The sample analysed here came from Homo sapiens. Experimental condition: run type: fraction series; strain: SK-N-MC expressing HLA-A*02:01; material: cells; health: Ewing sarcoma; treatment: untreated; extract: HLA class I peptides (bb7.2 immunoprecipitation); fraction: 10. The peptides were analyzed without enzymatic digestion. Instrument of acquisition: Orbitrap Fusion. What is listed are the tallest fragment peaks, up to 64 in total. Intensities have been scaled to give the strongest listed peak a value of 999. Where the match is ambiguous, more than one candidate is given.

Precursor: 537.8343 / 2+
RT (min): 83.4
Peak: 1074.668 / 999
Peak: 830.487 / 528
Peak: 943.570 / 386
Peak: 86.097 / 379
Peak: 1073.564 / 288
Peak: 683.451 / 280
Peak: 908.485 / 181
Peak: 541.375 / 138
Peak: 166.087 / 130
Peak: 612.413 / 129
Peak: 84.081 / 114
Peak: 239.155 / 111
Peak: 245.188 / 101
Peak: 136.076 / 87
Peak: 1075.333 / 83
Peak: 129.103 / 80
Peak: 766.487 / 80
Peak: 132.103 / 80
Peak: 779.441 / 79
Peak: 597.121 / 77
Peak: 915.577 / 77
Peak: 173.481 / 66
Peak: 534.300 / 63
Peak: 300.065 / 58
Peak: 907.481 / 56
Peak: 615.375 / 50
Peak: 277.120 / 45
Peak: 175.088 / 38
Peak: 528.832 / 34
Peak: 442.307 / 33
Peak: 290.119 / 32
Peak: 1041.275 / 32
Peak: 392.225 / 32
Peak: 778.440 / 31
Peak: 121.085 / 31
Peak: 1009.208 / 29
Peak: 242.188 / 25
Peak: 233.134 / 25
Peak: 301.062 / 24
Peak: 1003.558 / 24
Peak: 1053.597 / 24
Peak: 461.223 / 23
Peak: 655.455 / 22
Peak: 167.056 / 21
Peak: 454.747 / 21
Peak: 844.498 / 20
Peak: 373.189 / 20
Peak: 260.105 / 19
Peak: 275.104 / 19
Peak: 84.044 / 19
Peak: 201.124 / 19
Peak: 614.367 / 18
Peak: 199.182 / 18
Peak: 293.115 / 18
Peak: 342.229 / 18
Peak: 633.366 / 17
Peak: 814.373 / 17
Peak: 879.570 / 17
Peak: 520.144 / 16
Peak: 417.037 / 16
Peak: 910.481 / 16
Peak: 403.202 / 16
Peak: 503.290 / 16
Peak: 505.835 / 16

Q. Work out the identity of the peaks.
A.
132.103,y1+
245.188,y2+
392.225,y3+
534.300,y5+
633.366,y6+
242.188,b2+
442.307,b4+
541.375,b5+
612.413,b6+
683.451,b7+
342.229,b7++
830.487,b8+
943.570,b9+
766.487,b8-CH4SO+
879.570,b9-CH4SO+
655.455,a7+
915.577,a9+
505.835,prec-CH4SO++
528.832,prec-H2O++
1074.668,prec+
201.124,LS internal
290.119,AAM(ox) internal
403.202,AAM(ox)L internal
84.081,Imm-K-NH3
86.097,Imm-L/I

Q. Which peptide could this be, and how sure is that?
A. KLSLVAAM(ox)LL
Estimated probability: 0.99

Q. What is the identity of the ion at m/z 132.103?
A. It is y1+ at m/z 132.103: the last residue (L), charge 1+.

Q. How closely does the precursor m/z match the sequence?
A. Referenced to the computed m/z of 537.8332, the error is +2.0 ppm.